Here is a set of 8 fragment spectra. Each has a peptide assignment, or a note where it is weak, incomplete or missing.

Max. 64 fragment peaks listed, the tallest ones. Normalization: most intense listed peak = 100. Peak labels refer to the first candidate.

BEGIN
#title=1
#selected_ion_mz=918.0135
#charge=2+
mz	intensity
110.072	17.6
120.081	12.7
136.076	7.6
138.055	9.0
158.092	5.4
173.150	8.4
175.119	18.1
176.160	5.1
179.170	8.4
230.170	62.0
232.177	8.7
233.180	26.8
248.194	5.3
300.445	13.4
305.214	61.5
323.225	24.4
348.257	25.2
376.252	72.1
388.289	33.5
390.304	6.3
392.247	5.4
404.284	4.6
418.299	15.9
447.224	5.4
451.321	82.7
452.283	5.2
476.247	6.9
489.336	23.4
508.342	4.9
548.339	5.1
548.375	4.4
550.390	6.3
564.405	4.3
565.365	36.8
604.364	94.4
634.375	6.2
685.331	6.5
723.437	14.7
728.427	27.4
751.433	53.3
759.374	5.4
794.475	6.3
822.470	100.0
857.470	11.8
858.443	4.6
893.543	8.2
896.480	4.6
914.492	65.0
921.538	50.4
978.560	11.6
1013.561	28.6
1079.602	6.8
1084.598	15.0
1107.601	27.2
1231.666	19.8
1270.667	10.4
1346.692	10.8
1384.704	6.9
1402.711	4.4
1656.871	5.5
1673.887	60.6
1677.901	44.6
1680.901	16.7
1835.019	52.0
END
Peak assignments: y1 = 451.32, y2 = 565.37, y3 = 728.43, y4 = 857.47, y5 = 914.49, y6 = 1013.56, y7 = 1084.60, y8 = 1231.67, y9 = 1346.69, b1 = 376.25, b2 = 489.34, b3 = 604.36, b4 = 751.43, b5 = 822.47, b6 = 921.54, b7 = 978.56, b8 = 1107.60, b9 = 1270.67, b10 = 1384.70, y2-NH3 = 548.34, y5-H2O = 896.48, a1 = 348.26, a4 = 723.44, a5 = 794.48, a6 = 893.54, a8 = 1079.60, parent = 1835.02, internal LDFA = 447.22, imm F = 120.08, imm Y = 136.08, intact tag = 305.21
ID: [TMTpro]-ALDFAVGEYNK[TMTpro]
Confidence: very strong, 99%
Other candidates: nothing close
Modifications: a TMTpro tag on the N-terminus and a TMTpro tag on K11 | Calculated monoisotopic mass: 1834.0122 Da | Precursor neutral mass: 1834.012 Da

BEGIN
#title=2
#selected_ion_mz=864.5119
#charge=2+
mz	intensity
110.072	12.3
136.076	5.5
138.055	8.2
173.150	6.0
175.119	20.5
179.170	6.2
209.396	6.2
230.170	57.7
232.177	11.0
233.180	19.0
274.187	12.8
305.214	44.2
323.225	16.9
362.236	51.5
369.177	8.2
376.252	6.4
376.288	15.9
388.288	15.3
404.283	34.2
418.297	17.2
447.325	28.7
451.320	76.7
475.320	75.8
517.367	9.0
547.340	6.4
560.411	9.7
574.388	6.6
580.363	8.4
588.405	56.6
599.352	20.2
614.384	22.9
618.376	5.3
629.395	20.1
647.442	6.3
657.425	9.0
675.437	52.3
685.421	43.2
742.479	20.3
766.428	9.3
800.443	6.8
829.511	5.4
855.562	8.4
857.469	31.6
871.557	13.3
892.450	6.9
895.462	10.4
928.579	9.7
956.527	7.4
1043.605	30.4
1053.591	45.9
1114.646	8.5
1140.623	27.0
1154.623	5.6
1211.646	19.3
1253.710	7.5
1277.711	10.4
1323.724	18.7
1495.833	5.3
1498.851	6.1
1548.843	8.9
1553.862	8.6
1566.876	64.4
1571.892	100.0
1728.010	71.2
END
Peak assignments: y1 = 451.32, y2 = 614.38, y3 = 685.42, y4 = 800.44, y5 = 857.47, y7 = 1053.59, y8 = 1140.62, y9 = 1253.71, b1 = 362.24, b2 = 475.32, b3 = 588.41, b4 = 675.44, b6 = 871.56, b7 = 928.58, b8 = 1043.61, b9 = 1114.65, b10 = 1277.71, b4-H2O = 657.43, a2 = 447.33, a3 = 560.41, a4 = 647.44, parent = 1728.01, internal PVGD = 369.18, imm Y = 136.08, intact tag = 305.21
ID: [TMTpro]-GIISPVGDAYK[TMTpro]
Confidence: very strong, 99%
Other candidates: nothing close
Modifications: a TMTpro tag on the N-terminus and a TMTpro tag on K11 | Calculated monoisotopic mass: 1727.0115 Da | Precursor neutral mass: 1727.009 Da

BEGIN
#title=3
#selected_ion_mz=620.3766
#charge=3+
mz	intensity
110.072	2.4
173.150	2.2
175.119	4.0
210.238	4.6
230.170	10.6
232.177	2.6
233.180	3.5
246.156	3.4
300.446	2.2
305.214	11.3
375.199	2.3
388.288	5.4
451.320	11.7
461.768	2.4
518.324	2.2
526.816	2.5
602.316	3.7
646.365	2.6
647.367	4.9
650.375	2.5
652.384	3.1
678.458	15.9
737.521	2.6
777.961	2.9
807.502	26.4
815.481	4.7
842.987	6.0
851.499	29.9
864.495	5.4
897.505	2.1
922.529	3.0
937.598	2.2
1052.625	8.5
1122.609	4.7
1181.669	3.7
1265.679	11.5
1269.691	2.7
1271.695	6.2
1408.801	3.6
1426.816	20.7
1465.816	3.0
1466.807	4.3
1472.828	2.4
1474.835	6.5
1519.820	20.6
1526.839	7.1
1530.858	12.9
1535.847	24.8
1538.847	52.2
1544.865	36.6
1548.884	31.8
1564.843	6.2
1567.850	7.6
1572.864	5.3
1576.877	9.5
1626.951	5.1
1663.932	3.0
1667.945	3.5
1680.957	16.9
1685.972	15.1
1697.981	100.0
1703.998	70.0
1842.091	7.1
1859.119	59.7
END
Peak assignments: y1 = 451.32, y3 = 678.46, y4 = 807.50, y5 = 922.53, y5++ = 461.77, y7 = 1122.61, b1 = 737.52, b3 = 937.60, b4 = 1052.63, b4++ = 526.82, b5 = 1181.67, b7 = 1408.80, parent = 1859.12, intact tag = 305.21
ID: [TMTpro]-K[TMTpro]AEDEARK[TMTpro]
Confidence: strong, 90%
Other candidates: nothing close
Modifications: a TMTpro tag on the N-terminus, a TMTpro tag on K1 and a TMTpro tag on K8 | Calculated monoisotopic mass: 1858.1094 Da | Precursor neutral mass: 1858.108 Da

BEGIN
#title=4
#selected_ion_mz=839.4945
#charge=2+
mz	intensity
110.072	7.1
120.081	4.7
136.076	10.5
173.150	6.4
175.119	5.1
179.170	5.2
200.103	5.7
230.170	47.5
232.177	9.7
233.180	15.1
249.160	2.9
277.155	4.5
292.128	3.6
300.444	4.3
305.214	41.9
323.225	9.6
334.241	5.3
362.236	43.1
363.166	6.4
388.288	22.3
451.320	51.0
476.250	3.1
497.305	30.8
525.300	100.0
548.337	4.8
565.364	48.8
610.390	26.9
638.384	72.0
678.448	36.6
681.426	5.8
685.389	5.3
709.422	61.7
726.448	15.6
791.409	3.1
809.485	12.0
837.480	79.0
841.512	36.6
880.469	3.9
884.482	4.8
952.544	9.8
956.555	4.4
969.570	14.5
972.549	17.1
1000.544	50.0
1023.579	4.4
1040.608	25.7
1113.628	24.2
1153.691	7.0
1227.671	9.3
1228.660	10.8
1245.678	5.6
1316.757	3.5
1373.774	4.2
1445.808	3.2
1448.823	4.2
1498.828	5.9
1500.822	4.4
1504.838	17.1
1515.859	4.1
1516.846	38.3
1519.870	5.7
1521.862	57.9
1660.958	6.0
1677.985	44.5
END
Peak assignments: y1 = 451.32, y2 = 565.36, y3 = 678.45, y4 = 841.51, y5 = 969.57, y6 = 1040.61, y7 = 1153.69, y8 = 1316.76, b1 = 362.24, b2 = 525.30, b3 = 638.38, b4 = 709.42, b5 = 837.48, b6 = 1000.54, b7 = 1113.63, b8 = 1227.67, y2-NH3 = 548.34, y5-NH3 = 952.54, y6-NH3 = 1023.58, a1 = 334.24, a2 = 497.31, a3 = 610.39, a4 = 681.43, a5 = 809.49, a6 = 972.55, parent = 1677.99, internal AQ = 200.10, internal YI-CO = 249.16, internal YI = 277.16, internal QY = 292.13, internal AQY = 363.17, internal YIAQ = 476.25, imm Y = 136.08, intact tag = 305.21
ID: [TMTpro]-GYIAQYLNK[TMTpro]
Confidence: very strong, 99%
Other candidates: nothing close
Modifications: a TMTpro tag on the N-terminus and a TMTpro tag on K9 | Calculated monoisotopic mass: 1676.9747 Da | Precursor neutral mass: 1676.974 Da

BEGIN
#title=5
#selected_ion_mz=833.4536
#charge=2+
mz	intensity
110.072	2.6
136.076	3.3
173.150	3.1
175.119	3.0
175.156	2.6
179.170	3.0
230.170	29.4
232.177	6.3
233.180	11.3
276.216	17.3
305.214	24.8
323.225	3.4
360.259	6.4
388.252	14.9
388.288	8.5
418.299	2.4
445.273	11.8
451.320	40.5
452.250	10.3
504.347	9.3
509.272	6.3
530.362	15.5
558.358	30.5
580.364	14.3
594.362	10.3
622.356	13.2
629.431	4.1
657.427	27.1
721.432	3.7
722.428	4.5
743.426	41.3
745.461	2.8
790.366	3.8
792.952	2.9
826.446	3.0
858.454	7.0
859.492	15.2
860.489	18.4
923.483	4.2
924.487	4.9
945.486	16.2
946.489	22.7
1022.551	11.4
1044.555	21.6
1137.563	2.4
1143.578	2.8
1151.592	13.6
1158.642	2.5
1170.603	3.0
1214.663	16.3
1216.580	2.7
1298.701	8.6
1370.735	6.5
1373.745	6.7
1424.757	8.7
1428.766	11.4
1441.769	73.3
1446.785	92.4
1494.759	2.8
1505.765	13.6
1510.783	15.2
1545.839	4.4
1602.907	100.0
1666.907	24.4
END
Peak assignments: y1 = 451.32, y2 = 580.36, y3 = 743.43, y4 = 858.45, y5 = 945.49, y6 = 1044.56, y8 = 1214.66, b1 = 452.25, b2 = 509.27, b3 = 622.36, b4 = 721.43, b6 = 923.48, b2-CH4SO = 445.27, b3-CH4SO = 558.36, b4-CH4SO = 657.43, b6-CH4SO = 859.49, b7-CH4SO = 1022.55, b8-CH4SO = 1151.59, a3 = 594.36, imm Y = 136.08, intact tag = 305.21, b6 M+1 = 924.49
ID: [TMTpro]-M[Oxidation]GIVSDYEK[TMTpro]
Confidence: very strong, 99%
Other candidates: nothing close
Modifications: a TMTpro tag on the N-terminus, oxidation on M1 and a TMTpro tag on K9 | Calculated monoisotopic mass: 1664.8941 Da | Precursor neutral mass: 1664.893 Da

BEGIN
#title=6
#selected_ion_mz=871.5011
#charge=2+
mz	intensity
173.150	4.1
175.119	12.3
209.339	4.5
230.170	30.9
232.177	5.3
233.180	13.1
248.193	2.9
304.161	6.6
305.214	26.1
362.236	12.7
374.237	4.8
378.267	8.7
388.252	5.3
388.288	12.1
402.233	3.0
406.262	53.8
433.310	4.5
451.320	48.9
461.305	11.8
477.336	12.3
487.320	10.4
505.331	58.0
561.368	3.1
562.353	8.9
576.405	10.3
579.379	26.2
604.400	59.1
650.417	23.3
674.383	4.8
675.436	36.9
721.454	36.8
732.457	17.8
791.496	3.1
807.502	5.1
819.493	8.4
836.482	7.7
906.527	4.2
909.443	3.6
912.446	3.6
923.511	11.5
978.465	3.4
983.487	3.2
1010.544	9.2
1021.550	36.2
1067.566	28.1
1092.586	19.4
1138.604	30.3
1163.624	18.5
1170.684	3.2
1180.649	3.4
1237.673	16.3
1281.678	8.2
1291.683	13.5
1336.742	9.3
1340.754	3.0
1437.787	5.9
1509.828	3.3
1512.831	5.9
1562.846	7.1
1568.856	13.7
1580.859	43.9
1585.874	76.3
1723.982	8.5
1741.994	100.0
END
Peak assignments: y1 = 451.32, y2 = 579.38, y3 = 650.42, y4 = 721.45, y5 = 836.48, y6 = 923.51, y7 = 1010.54, y8 = 1067.57, y9 = 1138.60, y10 = 1237.67, y11 = 1336.74, b1 = 406.26, b2 = 505.33, b3 = 604.40, b4 = 675.44, b5 = 732.46, b6 = 819.49, b7 = 906.53, b8 = 1021.55, b9 = 1092.59, b10 = 1163.62, b11 = 1291.68, y1-H2O = 433.31, y2-H2O = 561.37, y2-NH3 = 562.35, b2-H2O = 487.32, a1 = 378.27, a2 = 477.34, a3 = 576.41, a6 = 791.50, parent = 1741.99, intact tag = 305.21
ID: [TMTpro]-TVVAGSSDAAQK[TMTpro]
Confidence: very strong, 99%
Other candidates: nothing close
Modifications: a TMTpro tag on the N-terminus and a TMTpro tag on K12 | Calculated monoisotopic mass: 1740.9867 Da | Precursor neutral mass: 1740.988 Da

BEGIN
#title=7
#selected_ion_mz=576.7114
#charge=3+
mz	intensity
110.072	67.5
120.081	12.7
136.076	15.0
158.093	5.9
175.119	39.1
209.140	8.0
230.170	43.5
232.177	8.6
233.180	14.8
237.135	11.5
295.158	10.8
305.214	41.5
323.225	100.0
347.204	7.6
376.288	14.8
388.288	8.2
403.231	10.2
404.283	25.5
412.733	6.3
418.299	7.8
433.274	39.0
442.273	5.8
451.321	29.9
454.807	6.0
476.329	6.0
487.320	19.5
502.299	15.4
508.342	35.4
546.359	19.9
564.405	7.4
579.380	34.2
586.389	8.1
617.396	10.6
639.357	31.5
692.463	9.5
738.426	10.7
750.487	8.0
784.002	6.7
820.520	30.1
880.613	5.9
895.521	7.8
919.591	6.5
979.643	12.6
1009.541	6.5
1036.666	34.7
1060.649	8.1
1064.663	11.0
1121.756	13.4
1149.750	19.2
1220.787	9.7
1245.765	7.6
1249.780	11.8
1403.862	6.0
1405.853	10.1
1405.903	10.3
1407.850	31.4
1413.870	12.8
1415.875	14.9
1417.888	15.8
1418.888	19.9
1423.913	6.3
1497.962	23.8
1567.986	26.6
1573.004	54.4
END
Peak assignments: y1 = 451.32, y2 = 579.38, y3 = 692.46, b1 = 418.30, b4 = 1036.67, b5 = 1149.75, a5 = 1121.76, intact tag = 305.21
ID: [TMTpro]-LK[TMTpro]DALQK[TMTpro]
Confidence: moderate, 70%
Other candidates: [TMTpro]-GK[TMTpro]ELLQK[TMTpro] [very weak, 20%]
Another sequence also explains some of the peaks.
Precursor neutral mass: 1727.112 Da

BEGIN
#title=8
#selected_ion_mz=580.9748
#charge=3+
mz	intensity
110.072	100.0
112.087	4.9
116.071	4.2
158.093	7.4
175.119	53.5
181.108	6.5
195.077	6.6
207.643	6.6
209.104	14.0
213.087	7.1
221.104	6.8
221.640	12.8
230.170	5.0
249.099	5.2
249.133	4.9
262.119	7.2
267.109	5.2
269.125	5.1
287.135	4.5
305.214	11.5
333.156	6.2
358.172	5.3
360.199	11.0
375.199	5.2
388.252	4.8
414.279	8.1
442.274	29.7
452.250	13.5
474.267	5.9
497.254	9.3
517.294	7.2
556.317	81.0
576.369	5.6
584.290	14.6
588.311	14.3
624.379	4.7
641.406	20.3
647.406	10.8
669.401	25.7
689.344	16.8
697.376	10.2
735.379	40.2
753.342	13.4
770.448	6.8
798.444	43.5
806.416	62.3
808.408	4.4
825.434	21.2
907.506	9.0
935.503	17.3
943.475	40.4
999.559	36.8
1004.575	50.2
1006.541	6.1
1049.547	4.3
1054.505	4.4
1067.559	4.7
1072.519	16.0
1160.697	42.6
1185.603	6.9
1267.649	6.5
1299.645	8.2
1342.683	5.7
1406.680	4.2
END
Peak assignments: y1 = 175.12, y3 = 375.20, y4 = 474.27, y5 = 588.31, y6 = 735.38, y7 = 806.42, y8 = 943.48, y9 = 1072.52, y10 = 1185.60, y11 = 1299.65, b1 = 442.27, b1++ = 221.64, b2 = 556.32, b3 = 669.40, b4 = 798.44, b5 = 935.50, b6 = 1006.54, b8 = 1267.65, y1-NH3 = 158.09, y2-NH3 = 287.14, y3-NH3 = 358.17, y9-H2O = 1054.51, a1 = 414.28, a3 = 641.41, a4 = 770.45, a5 = 907.51, internal HA-CO = 181.11, internal HA = 209.10, internal EH-H2O = 249.10, internal FN = 262.12, internal EH = 267.11, internal AFN = 333.16, imm H = 110.07, imm R-NH3 = 112.09, intact tag = 305.21
ID: [TMTpro]-HNLEHAFNVAER
Confidence: very strong, 99%
Other candidates: nothing close
Modifications: a TMTpro tag on the N-terminus | Calculated monoisotopic mass: 1739.9028 Da | Precursor neutral mass: 1739.903 Da

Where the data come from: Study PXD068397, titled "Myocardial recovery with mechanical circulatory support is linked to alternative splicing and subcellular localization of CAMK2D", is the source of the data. The origin of the sample is Homo sapiens. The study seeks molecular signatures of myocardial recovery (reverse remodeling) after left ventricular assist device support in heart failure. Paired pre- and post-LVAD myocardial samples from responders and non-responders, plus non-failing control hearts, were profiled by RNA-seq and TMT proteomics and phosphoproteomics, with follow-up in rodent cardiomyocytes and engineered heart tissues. The protease used was trypsin. These spectra were measured on Q Exactive HF-X. Charge deconvolution was applied to those fragments whose charge was readable.